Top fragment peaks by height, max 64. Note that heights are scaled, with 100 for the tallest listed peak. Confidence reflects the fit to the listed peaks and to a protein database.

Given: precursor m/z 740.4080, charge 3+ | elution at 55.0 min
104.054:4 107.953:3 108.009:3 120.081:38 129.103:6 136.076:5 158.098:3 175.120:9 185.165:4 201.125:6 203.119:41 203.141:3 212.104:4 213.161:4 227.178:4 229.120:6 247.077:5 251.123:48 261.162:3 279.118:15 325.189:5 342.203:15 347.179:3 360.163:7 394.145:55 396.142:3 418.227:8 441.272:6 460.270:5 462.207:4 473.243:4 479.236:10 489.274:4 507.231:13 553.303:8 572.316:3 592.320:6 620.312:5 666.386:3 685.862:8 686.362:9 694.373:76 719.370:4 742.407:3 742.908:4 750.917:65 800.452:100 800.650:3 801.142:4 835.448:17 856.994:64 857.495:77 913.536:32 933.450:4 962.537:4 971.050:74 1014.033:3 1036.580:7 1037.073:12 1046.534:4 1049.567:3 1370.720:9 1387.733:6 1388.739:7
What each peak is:
ion	m/z
y_1	175.120
y_3	460.270
y_6	835.448
y_6++	418.227
y_11	1387.733
y_11++	694.373
y_12++	750.917
y_13++	800.452
y_14++	856.994
y_15++	913.536
y_16++	971.050
y_17++	1036.580
b_2	279.118
b_3	394.145
b_4	507.231
b_5	620.312
y_7-NH3	933.450
y_8-NH3	1046.534
y_11-NH3	1370.720
y_11-NH3++	685.862
y_12-NH3++	742.407
y_16-NH3++	962.537
a_2	251.123
a_4	479.236
a_5	592.320
int. LV-CO	185.165
int. DL-CO	201.125
int. PN	212.104
int. LV	213.161
int. LL	227.178
int. DL	229.120
int. MD	247.077
int. LPN	325.189
int. DLL	342.203
int. MDL	360.163
int. DLLV	441.272
int. MDLL	473.243
int. PNILD	553.303
imm(M)	104.054
imm(F)	120.081
y_11-NH3++ iso1	686.362
y_12-NH3++ iso1	742.908
y_14++ iso1	857.495
y_17++ iso1	1037.073
y_11 iso1	1388.739
Putative peptide: FMDLLVLPNILDVFERER (99%)
Mods: none
Theoretical neutral mass: 2218.1820 Da
Mass error: +9.1 ppm
Matched intensity: 89%
Residues whose order the peaks leave open: P8-D12, V13-E15, R16-E17

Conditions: This sample is of Acididesulfobacillus acetoxydans origin. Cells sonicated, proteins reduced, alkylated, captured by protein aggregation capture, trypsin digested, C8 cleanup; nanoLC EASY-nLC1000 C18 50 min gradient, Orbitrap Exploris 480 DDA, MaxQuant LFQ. Sample details: strain: DSM 29876; material: cells; medium: anoxic basal medium with glycerol and yeast extract; time: mid-exponential phase; treatment: nitrate as electron acceptor (20 mM nitrate). Digestion was done with trypsin. Instrument: Orbitrap Exploris 480, HCD.